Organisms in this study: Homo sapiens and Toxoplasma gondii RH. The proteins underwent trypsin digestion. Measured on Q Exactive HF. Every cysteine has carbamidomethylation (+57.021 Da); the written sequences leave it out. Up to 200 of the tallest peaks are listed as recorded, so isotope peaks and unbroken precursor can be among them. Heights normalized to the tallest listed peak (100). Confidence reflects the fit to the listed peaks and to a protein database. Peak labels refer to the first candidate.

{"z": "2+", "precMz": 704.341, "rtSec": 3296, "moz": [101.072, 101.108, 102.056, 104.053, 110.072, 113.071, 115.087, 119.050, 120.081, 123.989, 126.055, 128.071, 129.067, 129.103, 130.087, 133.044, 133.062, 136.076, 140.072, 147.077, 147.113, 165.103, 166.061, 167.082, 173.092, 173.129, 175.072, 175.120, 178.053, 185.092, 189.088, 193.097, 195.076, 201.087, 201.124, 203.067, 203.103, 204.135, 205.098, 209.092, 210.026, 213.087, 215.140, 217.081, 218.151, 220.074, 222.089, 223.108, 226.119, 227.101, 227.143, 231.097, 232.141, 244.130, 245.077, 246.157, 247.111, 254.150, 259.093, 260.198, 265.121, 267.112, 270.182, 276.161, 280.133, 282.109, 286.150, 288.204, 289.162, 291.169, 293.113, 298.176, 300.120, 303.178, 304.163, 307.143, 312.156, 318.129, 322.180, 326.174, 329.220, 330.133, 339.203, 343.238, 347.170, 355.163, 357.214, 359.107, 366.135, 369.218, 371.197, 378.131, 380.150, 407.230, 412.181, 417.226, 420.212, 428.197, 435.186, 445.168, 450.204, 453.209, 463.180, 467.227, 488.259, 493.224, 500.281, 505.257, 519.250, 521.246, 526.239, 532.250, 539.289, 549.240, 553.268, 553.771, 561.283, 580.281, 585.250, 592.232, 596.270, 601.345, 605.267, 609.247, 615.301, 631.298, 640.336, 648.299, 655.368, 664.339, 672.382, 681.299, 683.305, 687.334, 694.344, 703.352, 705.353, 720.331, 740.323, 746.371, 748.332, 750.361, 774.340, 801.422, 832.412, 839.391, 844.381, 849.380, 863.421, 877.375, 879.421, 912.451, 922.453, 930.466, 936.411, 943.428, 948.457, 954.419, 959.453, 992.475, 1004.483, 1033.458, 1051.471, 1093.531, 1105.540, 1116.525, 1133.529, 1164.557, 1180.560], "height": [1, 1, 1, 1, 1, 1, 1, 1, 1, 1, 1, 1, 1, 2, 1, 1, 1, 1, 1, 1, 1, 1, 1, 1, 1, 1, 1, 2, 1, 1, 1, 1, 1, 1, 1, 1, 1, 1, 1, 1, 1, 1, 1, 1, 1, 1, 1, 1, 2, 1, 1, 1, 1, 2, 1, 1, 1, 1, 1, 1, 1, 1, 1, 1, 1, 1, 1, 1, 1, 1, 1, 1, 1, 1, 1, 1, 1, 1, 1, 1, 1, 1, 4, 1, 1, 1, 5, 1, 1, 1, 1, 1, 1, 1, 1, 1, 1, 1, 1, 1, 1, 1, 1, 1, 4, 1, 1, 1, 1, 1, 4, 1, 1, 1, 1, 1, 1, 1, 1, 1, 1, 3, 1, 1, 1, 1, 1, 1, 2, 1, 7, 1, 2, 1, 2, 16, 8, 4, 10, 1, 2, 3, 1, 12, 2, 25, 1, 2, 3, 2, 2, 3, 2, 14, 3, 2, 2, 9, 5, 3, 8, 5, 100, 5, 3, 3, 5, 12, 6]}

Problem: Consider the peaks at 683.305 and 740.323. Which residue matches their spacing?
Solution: Gap of 57.018 observed, consistent with residue mass 57.021 for glycine (G).

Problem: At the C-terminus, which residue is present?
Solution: R = arginine.

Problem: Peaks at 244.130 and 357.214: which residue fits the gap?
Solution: The gap comes to 113.084. The residue that fits is leucine or isoleucine (L/I), residue mass 113.084.

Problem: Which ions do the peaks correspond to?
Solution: 175.12 y1 +R, 304.16 y2 +E, 467.23 y3 +Y, 596.27 y4 +E, 683.31 y5 +S, 740.32 y6 +G, 839.39 y7 +V, 954.42 y8 +D, 1051.47 y9 +P, 526.24 y9^2+, 1164.56 y10 +L, 244.13 b2 +DK, 357.21 b3 +L, 286.15 y2-18, 450.20 y3-17, 936.41 y8-18, 1033.46 y9-18, 226.12 b2-18, 227.10 b2-17, 339.20 b3-18, 326.17 b6-17^2+, 329.22 a3, 185.09 internal-PD-28, 189.09 internal-SE-28, 213.09 internal-PD, 217.08 internal-SE, 265.12 internal-EY-28, 293.11 internal-EY, 312.16 internal-PDV, 380.15 internal-SEY, 585.25 internal-PDVGSE, 101.11 immonium K, 102.06 immonium E, 136.08 immonium Y

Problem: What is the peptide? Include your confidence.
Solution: DKLPDVGSEYER
Estimated confidence: almost certain
Other possibilities: none found

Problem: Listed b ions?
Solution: b2 and b3.

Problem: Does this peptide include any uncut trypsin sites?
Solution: 1 left uncut: after K2.

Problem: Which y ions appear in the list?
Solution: y1, y2, y3, y4, y5, y6, y7, y8, y9 and y10.

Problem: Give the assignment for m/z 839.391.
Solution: m/z 839.391 is y7: the last 7 residues (VGSEYER), charge 1+.